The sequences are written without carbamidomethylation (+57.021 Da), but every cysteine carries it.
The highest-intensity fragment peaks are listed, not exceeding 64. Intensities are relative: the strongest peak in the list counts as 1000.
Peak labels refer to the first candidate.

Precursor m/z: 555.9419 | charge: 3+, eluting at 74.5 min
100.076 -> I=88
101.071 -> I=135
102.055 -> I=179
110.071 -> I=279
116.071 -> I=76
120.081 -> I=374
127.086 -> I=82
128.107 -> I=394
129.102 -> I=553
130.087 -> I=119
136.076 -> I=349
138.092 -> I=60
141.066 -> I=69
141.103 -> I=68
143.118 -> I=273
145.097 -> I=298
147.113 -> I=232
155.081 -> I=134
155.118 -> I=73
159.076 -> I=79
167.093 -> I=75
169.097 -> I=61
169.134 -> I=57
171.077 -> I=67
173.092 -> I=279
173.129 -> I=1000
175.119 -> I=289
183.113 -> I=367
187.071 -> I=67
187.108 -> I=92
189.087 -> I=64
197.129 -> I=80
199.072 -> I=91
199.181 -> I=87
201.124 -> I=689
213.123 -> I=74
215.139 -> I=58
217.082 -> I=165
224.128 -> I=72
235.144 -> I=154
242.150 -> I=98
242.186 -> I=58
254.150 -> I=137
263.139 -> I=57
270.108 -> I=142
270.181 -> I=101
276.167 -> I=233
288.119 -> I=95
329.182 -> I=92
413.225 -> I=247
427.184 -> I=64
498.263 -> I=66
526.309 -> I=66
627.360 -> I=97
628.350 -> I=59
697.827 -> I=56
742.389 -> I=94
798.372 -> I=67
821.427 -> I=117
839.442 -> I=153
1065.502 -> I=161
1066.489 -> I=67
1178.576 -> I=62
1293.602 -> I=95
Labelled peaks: nothing assigned
Hits: none found
Neutral mass: 1664.804 Da

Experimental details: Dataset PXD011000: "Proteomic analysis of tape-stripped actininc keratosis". Derived from Homo sapiens. Sample conditions: material: skin stratum corneum (tape strip); clinical group: actinic keratosis lesion. Cleavage enzyme: trypsin. Run on Q Exactive, fragmented with HCD.